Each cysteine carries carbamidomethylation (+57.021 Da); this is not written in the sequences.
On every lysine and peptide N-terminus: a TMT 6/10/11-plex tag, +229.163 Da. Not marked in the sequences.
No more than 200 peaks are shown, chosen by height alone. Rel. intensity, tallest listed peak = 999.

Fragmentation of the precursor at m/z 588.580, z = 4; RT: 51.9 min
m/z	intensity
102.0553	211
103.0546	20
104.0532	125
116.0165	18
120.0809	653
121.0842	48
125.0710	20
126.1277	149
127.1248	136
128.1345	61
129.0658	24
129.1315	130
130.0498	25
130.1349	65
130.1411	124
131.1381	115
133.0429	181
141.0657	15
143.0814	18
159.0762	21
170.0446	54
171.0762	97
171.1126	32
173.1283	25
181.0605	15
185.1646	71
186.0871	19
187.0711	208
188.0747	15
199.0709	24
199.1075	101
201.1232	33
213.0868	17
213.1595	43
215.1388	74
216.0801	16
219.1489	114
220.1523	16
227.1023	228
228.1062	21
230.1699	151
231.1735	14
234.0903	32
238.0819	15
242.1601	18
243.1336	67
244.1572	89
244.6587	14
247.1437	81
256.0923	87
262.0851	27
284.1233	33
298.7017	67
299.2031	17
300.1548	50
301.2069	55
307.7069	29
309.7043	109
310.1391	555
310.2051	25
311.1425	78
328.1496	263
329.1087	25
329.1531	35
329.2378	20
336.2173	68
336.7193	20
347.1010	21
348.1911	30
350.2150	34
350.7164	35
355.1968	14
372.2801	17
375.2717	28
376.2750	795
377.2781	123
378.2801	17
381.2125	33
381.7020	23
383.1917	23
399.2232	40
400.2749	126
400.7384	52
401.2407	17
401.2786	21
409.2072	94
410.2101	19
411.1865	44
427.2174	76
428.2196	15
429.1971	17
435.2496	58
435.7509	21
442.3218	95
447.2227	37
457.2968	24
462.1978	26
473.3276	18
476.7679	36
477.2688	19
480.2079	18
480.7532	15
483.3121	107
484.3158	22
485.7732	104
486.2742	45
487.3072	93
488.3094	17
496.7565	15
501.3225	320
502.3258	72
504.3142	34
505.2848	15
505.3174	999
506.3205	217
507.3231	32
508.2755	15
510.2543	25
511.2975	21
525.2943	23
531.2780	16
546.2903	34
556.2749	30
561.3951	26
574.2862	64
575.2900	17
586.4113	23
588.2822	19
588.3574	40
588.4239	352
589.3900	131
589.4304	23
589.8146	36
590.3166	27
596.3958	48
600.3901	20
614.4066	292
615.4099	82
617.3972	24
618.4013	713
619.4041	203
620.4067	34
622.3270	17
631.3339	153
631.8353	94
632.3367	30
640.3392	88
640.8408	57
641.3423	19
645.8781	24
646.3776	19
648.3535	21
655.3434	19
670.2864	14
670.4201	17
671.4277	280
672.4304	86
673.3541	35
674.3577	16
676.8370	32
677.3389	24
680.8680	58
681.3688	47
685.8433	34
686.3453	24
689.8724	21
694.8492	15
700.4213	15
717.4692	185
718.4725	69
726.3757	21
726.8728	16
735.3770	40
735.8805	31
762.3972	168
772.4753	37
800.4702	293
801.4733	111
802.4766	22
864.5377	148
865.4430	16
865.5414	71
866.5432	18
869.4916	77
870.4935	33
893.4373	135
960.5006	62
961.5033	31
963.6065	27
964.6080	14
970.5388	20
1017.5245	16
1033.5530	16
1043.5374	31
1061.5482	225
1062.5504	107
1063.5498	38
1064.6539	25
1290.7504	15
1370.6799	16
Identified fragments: [(376.2750, "y1"), (505.3174, "y2"), (618.4013, "y3"), (309.7043, "y3 2+"), (717.4692, "y4"), (864.5377, "y5"), (963.6065, "y6"), (1064.6539, "y7"), (1290.7504, "y9"), (645.8781, "y9 2+"), (301.2069, "b1"), (400.2749, "b2"), (501.3225, "b3"), (614.4066, "b4"), (671.4277, "b5"), (800.4702, "b6"), (960.5006, "b7"), (1061.5482, "b8"), (487.3072, "y2-H2O"), (244.1572, "y2-H2O 2+"), (600.3901, "y3-H2O"), (483.3121, "b3-H2O"), (596.3958, "b4-H2O"), (1043.5374, "b8-H2O"), (1370.6799, "b11-H2O"), (372.2801, "a2"), (473.3276, "a3"), (586.4113, "a4"), (772.4753, "a6"), (1033.5530, "a8"), (159.0762, "GE-CO internal"), (171.1126, "LG internal"), (173.1283, "VT-CO internal"), (185.1646, "VL-CO internal"), (187.0711, "GE internal"), (199.1075, "TP internal"), (201.1232, "VT internal"), (213.1595, "VL internal"), (215.1388, "TL internal"), (219.1489, "VF-CO internal"), (227.1023, "PE internal"), (234.0903, "CT-CO internal"), (243.1336, "LE internal"), (247.1437, "VF internal"), (262.0851, "CT internal"), (300.1548, "LGE internal"), (310.1391, "TPE-H2O internal"), (328.1496, "TPE internal"), (347.1010, "GEC internal"), (348.1911, "TVF internal"), (427.2174, "PETV internal"), (429.1971, "TPET internal"), (574.2862, "PETVF internal"), (673.3541, "PETVFV internal"), (102.0553, "immonium E"), (120.0809, "immonium F"), (133.0429, "immonium C(cam)"), (230.1699, "intact tag"), (126.1277, "reporter ion"), (127.1248, "reporter ion"), (128.1345, "reporter ion"), (129.1315, "reporter ion"), (130.1349, "reporter ion"), (130.1411, "reporter ion"), (131.1381, "reporter ion"), (121.0842, "immonium F M+1"), (188.0747, "GE internal M+1"), (220.1523, "VF-CO internal M+1"), (228.1062, "PE internal M+1"), (231.1735, "intact tag M+1"), (244.6587, "y2-H2O 2+ M+1"), (310.2051, "y3 2+ M+1"), (311.1425, "TPE-H2O internal M+1"), (329.1531, "TPE internal M+1"), (377.2781, "y1 M+1"), (378.2801, "y1 M+2"), (401.2786, "b2 M+1"), (428.2196, "PETV internal M+1"), (484.3158, "b3-H2O M+1"), (488.3094, "y2-H2O M+1"), (502.3258, "b3 M+1"), (506.3205, "y2 M+1"), (507.3231, "y2 M+2"), (575.2900, "PETVF internal M+1"), (615.4099, "b4 M+1"), (619.4041, "y3 M+1"), (620.4067, "y3 M+2"), (646.3776, "y9 2+ M+1"), (672.4304, "b5 M+1"), (674.3577, "PETVFV internal M+1"), (718.4725, "y4 M+1"), (801.4733, "b6 M+1"), (802.4766, "b6 M+2"), (865.5414, "y5 M+1"), (866.5432, "y5 M+2"), (961.5033, "b7 M+1"), (964.6080, "y6 M+1"), (1062.5504, "b8 M+1"), (1063.5498, "b8 M+2")]
Possible peptides:
1. AVTLGECTPETVFVLEK (prob. 99%)
PTMs: only the fixed ones | Elemental formula: C100[13C]8H177N21[15N]2O32S | Theoretical neutral mass: 2350.2860 Da | Explained intensity: 73% | Backbone bonds with an ion: 15 of 16 | Protein: inorganic diphosphatase (DQK91_20870, A0A6M4XCM7) | Location: 35-51 | Observed mass: 2350.291 Da

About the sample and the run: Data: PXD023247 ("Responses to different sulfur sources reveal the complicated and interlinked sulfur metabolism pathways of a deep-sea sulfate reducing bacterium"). Sample organism: Oceanidesulfovibrio marinus. Conditions of this sample: run type: fraction series; strain: CS1; material: cells. Proteins were proteolysed with trypsin. Fragment spectra were generated by HCD and measured on Q Exactive Plus.